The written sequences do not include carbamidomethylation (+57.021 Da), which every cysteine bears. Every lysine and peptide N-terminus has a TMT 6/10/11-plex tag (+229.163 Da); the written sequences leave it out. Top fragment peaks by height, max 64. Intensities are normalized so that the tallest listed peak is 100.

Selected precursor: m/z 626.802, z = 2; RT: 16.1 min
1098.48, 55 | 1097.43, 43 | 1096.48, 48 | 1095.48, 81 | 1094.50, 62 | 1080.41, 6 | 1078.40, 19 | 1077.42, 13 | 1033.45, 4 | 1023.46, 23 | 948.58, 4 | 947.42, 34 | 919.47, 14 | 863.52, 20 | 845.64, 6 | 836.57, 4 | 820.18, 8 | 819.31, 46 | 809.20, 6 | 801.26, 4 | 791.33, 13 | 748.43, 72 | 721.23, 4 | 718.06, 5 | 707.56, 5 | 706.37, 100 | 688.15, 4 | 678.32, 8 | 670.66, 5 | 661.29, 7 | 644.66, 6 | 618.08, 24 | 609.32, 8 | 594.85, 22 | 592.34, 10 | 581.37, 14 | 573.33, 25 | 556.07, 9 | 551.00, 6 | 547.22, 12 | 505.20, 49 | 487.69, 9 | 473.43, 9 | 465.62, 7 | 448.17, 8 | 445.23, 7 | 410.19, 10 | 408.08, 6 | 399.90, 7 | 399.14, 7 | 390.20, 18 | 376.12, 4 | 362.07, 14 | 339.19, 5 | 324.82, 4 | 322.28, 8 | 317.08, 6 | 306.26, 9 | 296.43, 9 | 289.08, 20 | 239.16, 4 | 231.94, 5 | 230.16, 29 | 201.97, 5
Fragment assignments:
y2+ +MR: 306.26
y4+ +LQ: 547.22
y5+ +N: 661.29
y6+ +S: 748.43
y7+ +D: 863.52
b1+ +C: 390.20
b2+ +D: 505.20
b3+ +S: 592.34
b4+ +N: 706.37
b5+ +L: 819.31
b6+ +Q: 947.42
b7+ +M: 1078.40
y2-NH3+: 289.08
b4-H2O+: 688.15
b5-H2O+: 801.26
a1+: 362.07
a4+: 678.32
a5+: 791.33
a6+: 919.47
p-H2O++: 618.08
b4+ iso1: 707.56
b5+ iso1: 820.18
b6+ iso1: 948.58
What it could be:
#1 CDSNLQMR (confidence 99%)
Modifications: only the fixed ones
Formula: C46[13C]4H86N15[15N]O17S2
Monoisotopic mass: 1251.5903 Da
Matched intensity: 46%
Backbone bonds with an ion: 7 of 7
Protein: Integrin alpha-3 (Itga3, Q62470)
Taxon: Mus musculus
Neutral mass: 1251.589 Da

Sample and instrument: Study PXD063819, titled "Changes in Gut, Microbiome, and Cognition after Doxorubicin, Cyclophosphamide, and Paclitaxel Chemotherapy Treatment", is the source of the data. The sample originates from Mus musculus. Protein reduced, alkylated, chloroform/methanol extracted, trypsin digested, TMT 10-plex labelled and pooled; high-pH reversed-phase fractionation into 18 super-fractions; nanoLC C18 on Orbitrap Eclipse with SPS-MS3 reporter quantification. The proteins had been digested by trypsin. Instrument for these spectra: Orbitrap Eclipse. MS2 resolution: low (0.5 m/z tolerance).